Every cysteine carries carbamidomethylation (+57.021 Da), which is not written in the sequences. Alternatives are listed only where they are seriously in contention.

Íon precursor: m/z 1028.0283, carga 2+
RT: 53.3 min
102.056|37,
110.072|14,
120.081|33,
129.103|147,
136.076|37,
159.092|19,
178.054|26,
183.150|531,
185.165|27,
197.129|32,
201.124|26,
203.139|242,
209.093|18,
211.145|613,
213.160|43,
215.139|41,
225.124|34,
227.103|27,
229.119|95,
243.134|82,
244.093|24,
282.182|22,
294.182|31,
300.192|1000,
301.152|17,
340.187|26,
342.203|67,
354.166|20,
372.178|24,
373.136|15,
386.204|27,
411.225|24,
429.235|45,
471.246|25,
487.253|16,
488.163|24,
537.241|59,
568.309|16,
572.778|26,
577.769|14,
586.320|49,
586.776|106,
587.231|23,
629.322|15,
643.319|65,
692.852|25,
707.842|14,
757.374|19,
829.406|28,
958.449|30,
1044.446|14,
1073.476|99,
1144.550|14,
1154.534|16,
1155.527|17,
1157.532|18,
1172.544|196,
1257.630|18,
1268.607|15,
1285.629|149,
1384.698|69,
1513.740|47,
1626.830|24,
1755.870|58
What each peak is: 203.139 y2+ +LA, 300.192 y3+ +P, 429.235 y4+ +E, 386.204 b4+, 487.253 b5+ +T, 586.320 b6+ +V, 829.406 b8+ +NE, 958.449 b9+ +E, 1073.476 b10+ +D, 537.241 b10++, 1172.544 b11+ +V, 586.776 b11++, 1285.629 b12+ +I, 643.319 b12++, 1384.698 b13+ +V, 692.852 b13++, 1513.740 b14+ +E, 757.374 b14++, 1626.830 b15+ +L, 1755.870 b16+ +E, 282.182 y3-H2O+, 411.225 y4-H2O+, 568.309 b6-H2O+, 1154.534 b11-H2O+, 1155.527 b11-NH3+, 577.769 b11-H2O++, 1268.607 b12-NH3+, 1144.550 a11+, 1257.630 a12+, 183.150 internal-PL-CO, 185.165 internal-VI-CO, 201.124 internal-TV, 209.093 internal-EP-H2O, 211.145 internal-PL, 213.160 internal-VI, 215.139 internal-EL-CO, 225.124 internal-EL-H2O, 227.103 internal-EP, 229.119 internal-VE, 243.134 internal-EL, 244.093 internal-NE, 340.187 internal-LEP, 342.203 internal-IVE, 354.166 internal-ELE-H2O, 372.178 internal-ELE, 373.136 internal-NEE, 471.246 internal-VELE, 488.163 internal-NEED, 102.056 imm(E)
Possible identities: {"KAGETVNEEDVIVELEPLA": "very high"}
Molecular formula: C89H147N21O34
Intensity explained: 90%
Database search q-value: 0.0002
Precursor neutral mass: 2054.042 Da

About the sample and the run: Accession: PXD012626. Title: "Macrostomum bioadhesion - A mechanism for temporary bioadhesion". Organism of origin: Macrostomum lignano. The sample: strain: DV1; material: tail tissue; extract: deglycosylated. Proteolysis: Lys-N. MS instrument: Q Exactive | fragmentation: HCD.